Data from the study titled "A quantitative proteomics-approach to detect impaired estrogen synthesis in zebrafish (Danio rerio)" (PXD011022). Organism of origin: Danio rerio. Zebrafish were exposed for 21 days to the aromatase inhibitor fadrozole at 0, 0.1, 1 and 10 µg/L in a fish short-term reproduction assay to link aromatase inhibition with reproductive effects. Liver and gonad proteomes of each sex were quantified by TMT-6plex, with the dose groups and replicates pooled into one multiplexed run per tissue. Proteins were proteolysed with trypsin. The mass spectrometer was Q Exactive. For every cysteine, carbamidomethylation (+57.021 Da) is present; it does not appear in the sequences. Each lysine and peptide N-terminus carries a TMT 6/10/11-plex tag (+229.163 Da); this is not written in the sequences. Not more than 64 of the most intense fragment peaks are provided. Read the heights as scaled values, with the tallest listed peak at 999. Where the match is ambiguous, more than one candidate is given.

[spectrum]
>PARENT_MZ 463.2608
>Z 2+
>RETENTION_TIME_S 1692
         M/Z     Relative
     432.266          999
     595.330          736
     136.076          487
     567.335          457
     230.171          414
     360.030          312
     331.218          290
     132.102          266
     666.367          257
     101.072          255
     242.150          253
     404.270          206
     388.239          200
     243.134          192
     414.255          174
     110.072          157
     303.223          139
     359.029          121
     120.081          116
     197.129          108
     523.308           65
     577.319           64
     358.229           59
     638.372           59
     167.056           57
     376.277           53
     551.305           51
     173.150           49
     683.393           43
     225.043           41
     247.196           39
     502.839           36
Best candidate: TYTGAAL
Certainty: 0.45
Not ruled out: TYTAGAL, probability 0.20; TTYGAAL, probability 0.10; none of these, probability 0.25
Ions assigned, assuming the first: y1 (132.10); imm(Y) (136.08); cleaved tag (230.17); a1 (303.22); b1 (331.22); a3 (567.34); b3-H2O (577.32); b3 (595.33)